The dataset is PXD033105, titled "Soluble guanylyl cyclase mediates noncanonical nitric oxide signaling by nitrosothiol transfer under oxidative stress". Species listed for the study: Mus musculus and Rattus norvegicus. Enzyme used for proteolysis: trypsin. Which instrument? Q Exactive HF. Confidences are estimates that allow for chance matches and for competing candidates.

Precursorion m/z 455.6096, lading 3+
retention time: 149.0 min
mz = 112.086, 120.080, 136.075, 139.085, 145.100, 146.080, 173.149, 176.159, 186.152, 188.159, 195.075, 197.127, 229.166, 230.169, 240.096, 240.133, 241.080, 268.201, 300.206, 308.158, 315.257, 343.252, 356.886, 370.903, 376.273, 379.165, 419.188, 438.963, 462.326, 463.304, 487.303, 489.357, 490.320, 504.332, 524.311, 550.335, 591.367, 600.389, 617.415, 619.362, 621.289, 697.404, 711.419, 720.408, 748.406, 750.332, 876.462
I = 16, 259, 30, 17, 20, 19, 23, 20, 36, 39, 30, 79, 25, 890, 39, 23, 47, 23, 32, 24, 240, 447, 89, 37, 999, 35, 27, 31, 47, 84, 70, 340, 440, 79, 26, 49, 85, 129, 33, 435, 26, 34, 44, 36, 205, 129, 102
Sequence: (tmt)-LFEEQLK(tmt) (confidence 98%)
Monoisotopic mass: 1363.8117 Da; Precursor mass error: -3.5 ppm; Bonds covered: 6 of 6; Observed mass: 1363.807 Da; Order not fixed by the main ion series: none
Marked peaks:
Imm-F 120.08
cleaved tag 230.17
a1 315.26
b1 343.25
y1 376.27
a2 462.33
y2 489.36
b2 490.32
a3 591.37
y3-NH3 600.39
y3 617.42
b3 619.36
a4 720.41
b4 748.41
b5 876.46